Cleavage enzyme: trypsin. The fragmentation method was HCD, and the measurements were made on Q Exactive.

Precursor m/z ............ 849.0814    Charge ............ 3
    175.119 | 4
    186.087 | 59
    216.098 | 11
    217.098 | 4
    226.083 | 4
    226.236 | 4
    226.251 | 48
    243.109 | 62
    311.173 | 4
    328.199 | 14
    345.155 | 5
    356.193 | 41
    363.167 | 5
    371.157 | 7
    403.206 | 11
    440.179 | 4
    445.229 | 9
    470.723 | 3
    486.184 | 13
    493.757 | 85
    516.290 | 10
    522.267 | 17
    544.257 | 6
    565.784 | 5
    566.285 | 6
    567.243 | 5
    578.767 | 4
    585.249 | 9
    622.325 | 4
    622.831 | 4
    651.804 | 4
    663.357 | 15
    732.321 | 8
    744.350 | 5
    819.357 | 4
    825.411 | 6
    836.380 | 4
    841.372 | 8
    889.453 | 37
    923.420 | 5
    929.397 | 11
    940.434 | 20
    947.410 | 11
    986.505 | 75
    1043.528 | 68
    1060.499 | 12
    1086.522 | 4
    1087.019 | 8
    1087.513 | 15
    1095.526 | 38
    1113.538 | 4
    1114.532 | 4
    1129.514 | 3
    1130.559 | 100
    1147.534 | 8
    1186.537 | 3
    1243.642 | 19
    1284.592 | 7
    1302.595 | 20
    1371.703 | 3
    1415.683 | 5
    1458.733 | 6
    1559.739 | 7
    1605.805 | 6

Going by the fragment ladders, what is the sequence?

Converting the precursor at m/z 849.0814 (3+) to neutral mass gives 2544.222 Da.

y-ion ladder, read starting at the C-terminus, from H2O plus a proton (19.018):
y1 175.119: +156.101 = R
y3 403.206: +228.087 = perhaps M + P, or N + N (order unknown)
y4 516.290: +113.084 = L/I
y5 663.357: +147.067 = F
y7 889.453: +226.096 = perhaps E + P (order unknown)
y8 986.505: +97.052 = P
y9 1043.528: +57.023 = G
y10 1130.559: +87.031 = S
y11 1243.642: +113.083 = L/I
y12 1371.703: +128.061 = Q
y13 1458.733: +87.030 = S
y14 1605.805: +147.072 = F
MH+ minus the last y ion: 939.42 = a gap of unknown composition

b series | from N-terminus | start H+ (1.007):
b2 186.087: +185.080 = perhaps A + N, or G + Q (order unknown)
b3 243.109: +57.022 = G
b4 356.193: +113.084 = L/I
b(n) 841.372: +485.179 = a gap of unknown composition
b(n) 940.434: +99.062 = V
b(n) 1087.513: +147.079 = F
b(n) 1302.595: +215.082 = perhaps N + T, or Q + S (order unknown)
b(n) 1415.683: +113.088 = L/I
b(n) 1559.739: +144.056 = perhaps G + S (order unknown)

Partial sequence: <185.080>GL<485.179>VFSQLSGP<226.096>FL<228.087>R. Mass does not tell L from I, so L stands for either.

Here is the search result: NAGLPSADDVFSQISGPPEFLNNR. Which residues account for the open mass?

NA accounts for the 185.080 gap (calc. 185.080).
PSADD accounts for the 485.179 gap (calc. 485.176).
PE accounts for the 226.096 gap (calc. 226.095).
NN accounts for the 228.087 gap (calc. 228.086).
The peptide's calculated mass is 2544.224 Da.

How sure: secure, 99%
Fragment annotation:
mz,ion
175.12,y1
186.09,b2
216.10,internal SQ
226.08,b3-NH3
243.11,b3
328.20,a4
345.16,internal FSQ-H2O
356.19,b4
363.17,internal FSQ
371.16,internal PSAD
403.21,y3
445.23,y7^2
486.18,internal PSADD
493.76,y8^2
516.29,y4
522.27,y9^2
565.78,y10^2
566.29,y10^2 M+1
585.25,internal PSADDV
622.33,y11^2
622.83,y11^2 M+1
663.36,y5
841.37,b9
889.45,y7
923.42,b10-NH3
940.43,b10
986.51,y8
1043.53,y9
1086.52,y20-H2O^2
1087.02,y20-NH3^2
1087.51,b11
1095.53,y20^2
1113.54,y10-NH3
1114.53,y10-NH3 M+1
1130.56,y10
1243.64,y11
1284.59,b13-H2O
1302.60,b13
1371.70,y12
1415.68,b14
1458.73,y13
1559.74,b16
1605.81,y14